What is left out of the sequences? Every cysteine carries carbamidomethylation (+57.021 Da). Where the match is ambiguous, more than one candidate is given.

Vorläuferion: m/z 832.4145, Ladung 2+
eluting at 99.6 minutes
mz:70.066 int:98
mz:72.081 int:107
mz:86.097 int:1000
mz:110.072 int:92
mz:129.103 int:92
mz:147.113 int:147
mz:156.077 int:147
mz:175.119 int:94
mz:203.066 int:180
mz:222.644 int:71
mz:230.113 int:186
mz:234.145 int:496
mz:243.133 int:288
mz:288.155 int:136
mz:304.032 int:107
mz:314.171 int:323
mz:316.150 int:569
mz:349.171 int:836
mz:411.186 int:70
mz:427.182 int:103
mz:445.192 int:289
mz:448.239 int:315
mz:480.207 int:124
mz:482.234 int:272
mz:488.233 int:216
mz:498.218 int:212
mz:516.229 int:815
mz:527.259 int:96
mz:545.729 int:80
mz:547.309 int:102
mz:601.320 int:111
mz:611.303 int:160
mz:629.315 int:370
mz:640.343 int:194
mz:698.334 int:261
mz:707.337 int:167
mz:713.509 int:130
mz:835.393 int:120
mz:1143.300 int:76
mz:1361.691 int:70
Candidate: SDLEALSIQCVVDSK
Certainty: very high
Other contenders: -
Error: +0.6 ppm
Share of listed intensity explained: 80%
Bond coverage: 12 of 14
Protein match: Glucose-methanol-choline oxidoreductase (CNAG_05258, J9VS38)
Organism: Cryptococcus neoformans
Precursor neutral mass: 1662.814 Da
Order not fixed by the main ion series: S1-D2, S7-I8
Ions assigned: 72.081 imm(V), 86.097 imm(L/I), 129.103 y1-H2O, 147.113 y1, 203.066 b2, 234.145 y2, 243.133 internal LE, 288.155 a3, 314.171 internal LEA, 316.150 b3, 349.171 y3, 427.182 b4-H2O, 445.192 b4, 448.239 y4, 488.233 a5, 498.218 b5-H2O, 516.229 b5, 547.309 y5, 601.320 y11-H2O 2+, 611.303 b6-H2O, 629.315 b6, 698.334 b7-H2O, 707.337 y6, 835.393 y7

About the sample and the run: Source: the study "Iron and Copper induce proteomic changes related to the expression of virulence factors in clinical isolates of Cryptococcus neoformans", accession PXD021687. The origin of the sample is Cryptococcus neoformans VNI. Sample details: strain: clinical isolate 2807 (VNI); material: cytoplasmic protein extract of yeast cells; medium: minimal medium. Protease for the digest: trypsin. Instrument for these spectra: Q Exactive HF.